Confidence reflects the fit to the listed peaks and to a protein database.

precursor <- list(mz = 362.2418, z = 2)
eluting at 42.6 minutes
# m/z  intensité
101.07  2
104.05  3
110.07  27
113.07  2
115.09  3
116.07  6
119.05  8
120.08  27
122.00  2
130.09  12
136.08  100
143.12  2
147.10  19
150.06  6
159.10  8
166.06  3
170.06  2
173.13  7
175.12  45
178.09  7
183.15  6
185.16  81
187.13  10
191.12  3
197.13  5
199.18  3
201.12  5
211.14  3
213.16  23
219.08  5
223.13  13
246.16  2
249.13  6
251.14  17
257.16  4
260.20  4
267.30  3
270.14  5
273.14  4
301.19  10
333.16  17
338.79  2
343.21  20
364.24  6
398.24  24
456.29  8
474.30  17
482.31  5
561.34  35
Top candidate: VLLPPGK 80%
Precursor neutral mass: 722.469 Da
Ions assigned: 130.09 -> y1-NH3, 185.16 -> a2, 213.16 -> b2, 301.19 -> y3, 398.24 -> y4

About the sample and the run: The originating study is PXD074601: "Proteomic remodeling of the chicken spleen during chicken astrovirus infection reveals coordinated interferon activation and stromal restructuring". Sample from Gallus gallus. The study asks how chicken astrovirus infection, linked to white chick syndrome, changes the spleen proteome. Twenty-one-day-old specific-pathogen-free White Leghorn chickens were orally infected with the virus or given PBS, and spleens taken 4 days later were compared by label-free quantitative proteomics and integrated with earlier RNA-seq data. The sample: strain: specific-pathogen-free White Leghorn; material: spleen; time: 4 days post-infection. Digestion enzyme: trypsin. MS instrument: Q Exactive.